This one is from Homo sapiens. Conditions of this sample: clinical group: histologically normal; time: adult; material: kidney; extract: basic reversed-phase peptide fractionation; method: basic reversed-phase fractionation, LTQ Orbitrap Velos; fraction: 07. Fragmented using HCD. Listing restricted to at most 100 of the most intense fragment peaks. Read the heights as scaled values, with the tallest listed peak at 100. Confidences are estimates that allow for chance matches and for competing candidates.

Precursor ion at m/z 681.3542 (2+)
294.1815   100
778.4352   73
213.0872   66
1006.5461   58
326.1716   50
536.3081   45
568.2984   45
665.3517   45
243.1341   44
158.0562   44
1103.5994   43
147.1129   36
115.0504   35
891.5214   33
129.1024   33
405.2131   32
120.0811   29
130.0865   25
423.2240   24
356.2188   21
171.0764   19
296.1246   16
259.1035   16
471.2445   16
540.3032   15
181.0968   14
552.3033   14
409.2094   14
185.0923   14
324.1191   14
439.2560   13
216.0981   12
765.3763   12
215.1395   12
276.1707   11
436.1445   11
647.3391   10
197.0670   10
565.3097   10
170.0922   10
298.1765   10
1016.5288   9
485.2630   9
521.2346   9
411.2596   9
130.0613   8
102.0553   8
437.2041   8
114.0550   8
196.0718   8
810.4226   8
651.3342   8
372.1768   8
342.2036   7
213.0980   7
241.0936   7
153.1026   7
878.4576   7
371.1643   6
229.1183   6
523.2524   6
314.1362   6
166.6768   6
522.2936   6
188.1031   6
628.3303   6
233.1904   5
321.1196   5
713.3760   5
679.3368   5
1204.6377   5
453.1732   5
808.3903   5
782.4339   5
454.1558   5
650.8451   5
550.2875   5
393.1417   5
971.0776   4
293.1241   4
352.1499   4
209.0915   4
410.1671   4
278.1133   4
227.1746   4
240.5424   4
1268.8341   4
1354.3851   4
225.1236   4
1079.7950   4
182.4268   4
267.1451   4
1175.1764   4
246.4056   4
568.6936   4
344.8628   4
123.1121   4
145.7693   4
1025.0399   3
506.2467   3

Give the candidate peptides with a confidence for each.
#1 [Carbamyl]-NTPDILEIEFK (prob. 0.99)

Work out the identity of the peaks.
| m/z | ion |
|---|---|
| 294.1815 | y2 |
| 778.4352 | y6 |
| 213.0872 | PD internal |
| 1006.5461 | y8 |
| 326.1716 | PDI internal |
| 536.3081 | y4 |
| 568.2984 | PDILE internal |
| 665.3517 | y5 |
| 243.1341 | LE internal |
| 158.0562 | b1 |
| 1103.5994 | y9 |
| 147.1129 | y1 |
| 891.5214 | y7 |
| 129.1024 | y1-H2O |
| 405.2131 | y3-H2O |
| 120.0811 | F immonium |
| 130.0865 | y1-NH3 |
| 423.2240 | y3 |
| 356.2188 | ILE internal |
| 296.1246 | TPD-H2O internal |
| 259.1035 | b2 |
| 471.2445 | DILE internal |
| 552.3033 | y9(2+) |
| 185.0923 | PD-CO internal |
| 439.2560 | PDIL internal |
| 215.1395 | LE-CO internal |
| 276.1707 | y2-H2O |
| 647.3391 | y5-H2O |
| 485.2630 | LEIE internal |
| 130.0613 | a1 |
| 102.0553 | E immonium |
| 372.1768 | EIE internal |
| 342.2036 | DIL internal |
| 241.0936 | b2-H2O |
| 229.1183 | DI internal |
| 314.1362 | TPD internal |
| 679.3368 | b6-H2O |
| 1204.6377 | y10 |
| 453.1732 | b4-H2O |
| 808.3903 | b7-H2O |
| 454.1558 | b4-NH3 |
| 227.1746 | IL internal |
| 225.1236 | LE-H2O internal |

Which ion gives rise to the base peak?
The ion y2 accounts for m/z 294.1815: the last 2 residues (FK), charge 1+.